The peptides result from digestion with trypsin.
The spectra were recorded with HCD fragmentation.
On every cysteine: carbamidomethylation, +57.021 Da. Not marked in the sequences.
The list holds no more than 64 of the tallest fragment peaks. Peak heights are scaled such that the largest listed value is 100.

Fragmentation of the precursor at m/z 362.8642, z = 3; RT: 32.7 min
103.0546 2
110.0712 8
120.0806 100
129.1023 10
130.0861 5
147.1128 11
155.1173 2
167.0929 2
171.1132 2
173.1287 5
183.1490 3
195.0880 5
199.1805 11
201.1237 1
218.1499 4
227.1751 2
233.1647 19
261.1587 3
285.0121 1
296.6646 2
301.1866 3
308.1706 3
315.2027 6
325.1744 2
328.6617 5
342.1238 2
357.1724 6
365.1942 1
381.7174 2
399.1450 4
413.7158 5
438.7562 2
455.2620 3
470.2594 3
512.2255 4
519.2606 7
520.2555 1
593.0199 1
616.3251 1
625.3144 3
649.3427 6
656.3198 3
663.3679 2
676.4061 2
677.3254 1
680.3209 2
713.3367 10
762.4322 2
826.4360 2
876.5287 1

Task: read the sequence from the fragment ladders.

The precursor's neutral mass is 1085.571 Da, given m/z 362.8642 and charge 3+.

With water plus a proton (19.018) as the starting point, the y ladder from the C-terminus reads:
y1 147.1128: +128.0950 = K
y2 218.1499: +71.0371 = A
y3 315.2027: +97.0528 = P
y5 519.2606: +204.0579 = a gap, perhaps G + M(+15.99)
y6 656.3198: +137.0592 = H
y7 713.3367: +57.0169 = G
y8 826.4360: +113.0993 = L/I
From the last y ion up to MH+: 260.14 = a gap, perhaps F + L/I

Together the steps give [260.14 Da]LGH[204.0579 Da]PAK, with each open stretch written as its mass. Each L may be isoleucine.

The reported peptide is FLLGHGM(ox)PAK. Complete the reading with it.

Gap 260.14 -> FL (260.152)
Gap 204.0579 -> GM(ox) (204.057)
Peptide mass: 1085.569 Da (calculated).

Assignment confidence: 99%
Explained peaks:
ion	m/z
Imm-H	110.0712
Imm-F	120.0806
y(1)-H2O	129.1023
y(1)-NH3	130.0861
y(1)	147.1128
GH-CO internal	167.0929
LG internal	171.1132
GH internal	195.0880
LL-CO internal	199.1805
y(2)-NH3	201.1237
y(2)	218.1499
LL internal	227.1751
a(2)	233.1647
b(2)	261.1587
y(6)-CH4SO 2+	296.6646
LGH internal	308.1706
y(3)	315.2027
y(7)-CH4SO 2+	325.1744
y(6) 2+	328.6617
HGM(ox) internal	342.1238
y(7) 2+	357.1724
LGHG internal	365.1942
y(8)-CH4SO 2+	381.7174
GHGM(ox) internal	399.1450
y(8) 2+	413.7158
y(5)-CH4SO	455.2620
y(9) 2+	470.2594
y(5)	519.2606
y(7)-CH4SO	649.3427
y(6)	656.3198
y(7)	713.3367
y(8)	826.4360